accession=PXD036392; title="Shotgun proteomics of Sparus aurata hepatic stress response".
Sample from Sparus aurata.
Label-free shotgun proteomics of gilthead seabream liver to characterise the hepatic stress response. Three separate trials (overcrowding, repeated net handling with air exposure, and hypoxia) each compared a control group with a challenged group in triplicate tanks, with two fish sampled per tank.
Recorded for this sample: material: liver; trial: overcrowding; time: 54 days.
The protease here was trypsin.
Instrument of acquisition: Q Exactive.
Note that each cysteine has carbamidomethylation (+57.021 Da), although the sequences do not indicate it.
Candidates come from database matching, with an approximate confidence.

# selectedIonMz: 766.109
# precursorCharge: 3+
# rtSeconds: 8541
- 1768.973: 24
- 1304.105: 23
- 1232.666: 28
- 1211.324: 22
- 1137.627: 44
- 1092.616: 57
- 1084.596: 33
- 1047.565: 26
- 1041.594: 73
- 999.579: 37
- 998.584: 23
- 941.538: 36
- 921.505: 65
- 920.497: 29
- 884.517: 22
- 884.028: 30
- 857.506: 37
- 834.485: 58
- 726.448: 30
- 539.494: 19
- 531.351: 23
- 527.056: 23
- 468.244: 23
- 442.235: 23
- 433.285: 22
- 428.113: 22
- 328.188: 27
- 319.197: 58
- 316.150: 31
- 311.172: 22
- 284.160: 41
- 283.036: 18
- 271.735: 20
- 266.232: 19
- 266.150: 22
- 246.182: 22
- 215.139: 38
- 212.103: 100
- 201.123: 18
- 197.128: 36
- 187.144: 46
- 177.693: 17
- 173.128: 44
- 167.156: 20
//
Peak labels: y3 319.20; y5 531.35; y10 998.58; y14(2+) 726.45; y16(2+) 834.49; y17(2+) 884.03; y18(2+) 941.54; y20(2+) 1041.59; b2 215.14; y2-17 201.12; y9-17 884.52; b2-18 197.13; b3-18 284.16; a2 187.14; int. SLD 316.15; int. LDV 328.19; int. PGVVD 468.24
Best candidate: ITSLDVSEALRLPGVVDVITAK
Assignment confidence: probable, 90%
Calculated monoisotopic mass: 2295.3050 Da; Matched intensity: 42%; Backbone bonds with an ion: 8 of 21; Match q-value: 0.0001; Order not shown by the fragments: I1-T2, S3-L4, S7-E8, A9-L12, P13-D17, V18-I19, T20-K22